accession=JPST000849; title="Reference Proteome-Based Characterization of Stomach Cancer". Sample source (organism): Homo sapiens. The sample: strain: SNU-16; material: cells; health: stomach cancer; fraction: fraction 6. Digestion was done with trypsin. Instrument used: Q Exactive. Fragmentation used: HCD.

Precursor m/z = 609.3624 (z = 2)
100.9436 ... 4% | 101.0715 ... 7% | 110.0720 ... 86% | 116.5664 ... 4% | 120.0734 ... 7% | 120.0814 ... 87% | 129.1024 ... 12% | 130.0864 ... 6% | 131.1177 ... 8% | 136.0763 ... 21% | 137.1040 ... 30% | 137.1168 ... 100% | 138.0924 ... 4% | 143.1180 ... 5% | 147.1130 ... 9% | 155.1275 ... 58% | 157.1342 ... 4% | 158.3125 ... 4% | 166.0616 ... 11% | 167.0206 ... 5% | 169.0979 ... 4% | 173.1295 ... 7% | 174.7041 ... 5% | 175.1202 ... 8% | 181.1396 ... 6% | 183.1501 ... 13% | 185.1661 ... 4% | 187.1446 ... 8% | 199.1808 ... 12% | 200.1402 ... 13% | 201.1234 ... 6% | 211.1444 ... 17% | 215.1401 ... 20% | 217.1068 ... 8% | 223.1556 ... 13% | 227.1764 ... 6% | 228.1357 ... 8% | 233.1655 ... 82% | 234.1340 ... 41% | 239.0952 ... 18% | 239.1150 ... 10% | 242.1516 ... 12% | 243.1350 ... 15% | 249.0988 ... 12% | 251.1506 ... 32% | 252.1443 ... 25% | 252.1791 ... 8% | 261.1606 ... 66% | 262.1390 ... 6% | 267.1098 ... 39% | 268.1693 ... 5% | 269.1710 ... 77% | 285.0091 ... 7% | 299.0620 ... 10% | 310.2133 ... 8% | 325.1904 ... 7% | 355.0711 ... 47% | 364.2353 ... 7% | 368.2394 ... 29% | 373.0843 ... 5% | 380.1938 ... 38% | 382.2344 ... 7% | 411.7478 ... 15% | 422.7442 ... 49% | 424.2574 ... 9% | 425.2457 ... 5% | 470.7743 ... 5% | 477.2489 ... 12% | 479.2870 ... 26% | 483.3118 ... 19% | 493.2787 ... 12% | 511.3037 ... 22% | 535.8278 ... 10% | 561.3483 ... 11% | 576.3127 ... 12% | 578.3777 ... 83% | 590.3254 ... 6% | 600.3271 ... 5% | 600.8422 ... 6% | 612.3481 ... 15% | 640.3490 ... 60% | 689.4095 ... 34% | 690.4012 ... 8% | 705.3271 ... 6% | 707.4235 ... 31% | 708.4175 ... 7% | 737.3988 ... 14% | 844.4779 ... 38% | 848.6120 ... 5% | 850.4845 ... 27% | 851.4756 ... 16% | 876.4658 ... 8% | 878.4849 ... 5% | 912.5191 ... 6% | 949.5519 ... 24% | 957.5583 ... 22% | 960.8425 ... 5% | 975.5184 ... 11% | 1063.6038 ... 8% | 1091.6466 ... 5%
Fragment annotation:
mz,ion
110.0720,H immonium
120.0814,F immonium
137.1168,y1-H2O
155.1275,y1
183.1501,internal PI-CO
199.1808,internal LL-CO
211.1444,internal PI
223.1556,internal LH-CO
227.1764,internal LL
233.1655,a2
239.1150,internal HE-CO
249.0988,internal HE-H2O
251.1506,internal LH
252.1443,y2-NH3
261.1606,b2
267.1098,internal HE
269.1710,y2
310.2133,internal PIV
364.2353,internal LLH
368.2394,y3
380.1938,internal LHE
422.7442,y7 2+
424.2574,internal PIVN
470.7743,y8-NH3 2+
477.2489,internal LHEP
479.2870,y8 2+
483.3118,a4
493.2787,internal LLHE
511.3037,b4
535.8278,y9 2+
561.3483,y5-NH3
578.3777,y5
600.8422,precursor-NH3 2+
612.3481,a5
640.3490,b5
689.4095,y6-H2O
690.4012,y6-NH3
707.4235,y6
737.3988,b6
844.4779,y7
850.4845,b7
949.5519,b8
957.5583,y8
1063.6038,b9
Shortlist:
1) FLLHEPIVNK[Label:13C(6)15N(2)]	99%
PTMs: a heavy SILAC label on K10; Elemental formula: C52[13C]6H92N12[15N]2O14; Precursor mass error: +3.5 ppm; Bond coverage: 9 of 9; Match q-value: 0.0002; Protein: Pescadillo homolog (PES1, O00541); Residues: 72-81; Residues whose order the peaks leave open: none